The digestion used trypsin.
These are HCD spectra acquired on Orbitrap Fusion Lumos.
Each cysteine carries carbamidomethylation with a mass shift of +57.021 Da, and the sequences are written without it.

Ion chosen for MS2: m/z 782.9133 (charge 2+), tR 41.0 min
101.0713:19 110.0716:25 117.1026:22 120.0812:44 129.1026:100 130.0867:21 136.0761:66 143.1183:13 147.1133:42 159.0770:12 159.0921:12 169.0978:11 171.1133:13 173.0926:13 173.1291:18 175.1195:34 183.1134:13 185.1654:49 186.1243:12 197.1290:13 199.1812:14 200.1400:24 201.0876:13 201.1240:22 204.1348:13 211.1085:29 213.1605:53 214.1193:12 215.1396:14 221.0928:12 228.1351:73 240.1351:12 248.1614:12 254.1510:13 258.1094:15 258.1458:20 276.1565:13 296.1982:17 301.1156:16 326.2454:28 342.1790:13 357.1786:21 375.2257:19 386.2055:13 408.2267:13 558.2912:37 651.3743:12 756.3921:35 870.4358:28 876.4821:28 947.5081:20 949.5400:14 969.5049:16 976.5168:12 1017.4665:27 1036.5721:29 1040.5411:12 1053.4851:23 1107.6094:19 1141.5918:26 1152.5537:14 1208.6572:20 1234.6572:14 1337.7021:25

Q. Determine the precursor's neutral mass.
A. The calculation (m/z − 1.00728) × 2 returns 1563.812 Da.

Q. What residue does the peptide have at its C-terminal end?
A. That is lysine (K).

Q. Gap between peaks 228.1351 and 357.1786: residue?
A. The separation is 129.0435, consistent with glutamate (E) at residue mass 129.0426.

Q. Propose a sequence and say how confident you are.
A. VQETASGLQYIVEK
Probability correct: 99%
Alternative assignments: n/a

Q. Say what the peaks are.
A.
- 101.0713: imm(Q)
- 129.1026: y1-H2O
- 130.0867: y1-NH3
- 136.0761: imm(Y)
- 147.1133: y1
- 200.1400: a2
- 211.1085: b2-NH3
- 228.1351: b2
- 258.1458: y2-H2O
- 276.1565: y2
- 357.1786: b3
- 375.2257: y3
- 386.2055: internal SGLQ
- 651.3743: y5
- 949.5400: y8
- 1036.5721: y9
- 1107.6094: y10
- 1208.6572: y11
- 1337.7021: y12

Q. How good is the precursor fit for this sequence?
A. Error -1.5 ppm vs. calculated m/z 782.9145.

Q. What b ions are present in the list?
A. b2 and b3.